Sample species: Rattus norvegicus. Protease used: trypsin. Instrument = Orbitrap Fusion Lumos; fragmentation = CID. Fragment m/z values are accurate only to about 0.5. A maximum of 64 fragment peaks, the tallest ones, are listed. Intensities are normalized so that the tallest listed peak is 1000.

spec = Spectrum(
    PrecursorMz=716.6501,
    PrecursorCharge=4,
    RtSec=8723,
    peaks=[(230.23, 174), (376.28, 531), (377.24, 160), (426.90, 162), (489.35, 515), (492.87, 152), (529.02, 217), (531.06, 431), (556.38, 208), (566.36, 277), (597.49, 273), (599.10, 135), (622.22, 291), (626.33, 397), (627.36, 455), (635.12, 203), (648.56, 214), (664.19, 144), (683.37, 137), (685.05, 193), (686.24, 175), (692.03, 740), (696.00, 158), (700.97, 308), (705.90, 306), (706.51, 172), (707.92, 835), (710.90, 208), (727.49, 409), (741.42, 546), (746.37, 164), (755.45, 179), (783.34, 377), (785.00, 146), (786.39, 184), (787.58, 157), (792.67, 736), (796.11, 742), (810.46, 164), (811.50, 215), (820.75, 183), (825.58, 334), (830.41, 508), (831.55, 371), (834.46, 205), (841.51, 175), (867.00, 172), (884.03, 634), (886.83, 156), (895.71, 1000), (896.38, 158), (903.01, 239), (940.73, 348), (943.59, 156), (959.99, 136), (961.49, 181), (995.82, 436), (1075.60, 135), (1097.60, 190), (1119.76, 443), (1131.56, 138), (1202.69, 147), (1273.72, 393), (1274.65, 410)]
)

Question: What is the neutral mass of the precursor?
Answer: 2862.571 Da. Working: subtract the proton mass 1.00728 from the m/z, then multiply by 4.

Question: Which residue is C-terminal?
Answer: It is lysine (K).

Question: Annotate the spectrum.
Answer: 376.28 y1 +K(+229.16) | 489.35 y2 +L | 626.33 y3 +H | 755.45 y4 +E | 492.87 y6 2+ +TQ | 1097.60 y7 +L | 599.10 y8 2+ +V | 648.56 y9 2+ +V | 692.03 y10 2+ +S | 727.49 y11 2+ +A | 796.11 y12 2+ +H | 531.06 y12 3+ | 867.00 y14 2+ +AA | 895.71 y15 2+ +G | 597.49 y15 3+ | 635.12 y16 3+ +L | 995.82 y17 2+ +S | 664.19 y17 3+ | 1075.60 y18 2+ +C(+57.02) | 556.38 b3 +(+229.16)-INV | 627.36 b4 +A | 961.49 b7 +SC(+57.02)S | 1131.56 b9 +LG | 1202.69 b10 +A | 1273.72 b11 +A | 705.90 b12 2+ +H | 741.42 b13 2+ +A | 785.00 b14 2+ +S | 834.46 b15 2+ +V | 884.03 b16 2+ +V | 940.73 b17 2+ +L | 1119.76 b20 2+ +TQE | 792.67 b21 3+ +H | 830.41 b22 3+ +L | 825.58 b15-H2O 2+ | 377.24 y1 isotope

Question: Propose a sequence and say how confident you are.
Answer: (+229.16)-INVASC(+57.02)SLGAAHASVVLTQEHLK(+229.16) (confident)

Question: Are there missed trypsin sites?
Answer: No missed sites.

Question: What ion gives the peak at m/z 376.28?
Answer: What appears at m/z 376.28 is y1, namely the last residue (K), charge 1+.